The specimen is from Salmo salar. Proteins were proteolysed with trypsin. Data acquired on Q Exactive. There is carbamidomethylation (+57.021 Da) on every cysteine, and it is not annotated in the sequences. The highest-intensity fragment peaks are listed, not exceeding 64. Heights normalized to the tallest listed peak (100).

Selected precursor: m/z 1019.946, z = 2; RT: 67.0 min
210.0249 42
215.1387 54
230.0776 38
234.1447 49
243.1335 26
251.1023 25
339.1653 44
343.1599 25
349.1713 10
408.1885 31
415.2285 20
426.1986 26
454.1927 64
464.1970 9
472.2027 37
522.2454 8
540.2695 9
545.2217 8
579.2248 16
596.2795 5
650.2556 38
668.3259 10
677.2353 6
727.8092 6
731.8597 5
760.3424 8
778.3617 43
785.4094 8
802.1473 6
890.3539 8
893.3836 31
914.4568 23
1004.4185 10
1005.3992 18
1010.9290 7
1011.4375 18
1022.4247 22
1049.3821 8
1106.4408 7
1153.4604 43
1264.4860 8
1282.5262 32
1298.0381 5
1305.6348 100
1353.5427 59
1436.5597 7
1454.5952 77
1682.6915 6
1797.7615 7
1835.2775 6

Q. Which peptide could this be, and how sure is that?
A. ELNDLTAEMEDKADDDSK
Conf.: confident
Runners-up: none close

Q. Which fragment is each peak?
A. 215.1387 a2, 230.0776 ND internal, 234.1447 y2, 243.1335 b2, 339.1653 b3-H2O, 343.1599 LND internal, 349.1713 y3, 454.1927 b4-H2O, 464.1970 y4, 472.2027 b4, 579.2248 y5, 650.2556 y6, 668.3259 b6-H2O, 727.8092 y13++, 760.3424 y7-H2O, 778.3617 y7, 890.3539 y16-NH3++, 893.3836 y8, 1004.4185 y9-H2O, 1005.3992 y9-NH3, 1010.9290 parent-H2O++, 1011.4375 parent-NH3++, 1022.4247 y9, 1153.4604 y10, 1264.4860 y11-H2O, 1353.5427 y12, 1454.5952 y13, 1682.6915 y15

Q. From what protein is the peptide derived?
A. Leucine-rich repeat-containing protein DDB_G0290503 isoform X1 (LOC106569441, A0ABM3CUI0), residues 576 to 593.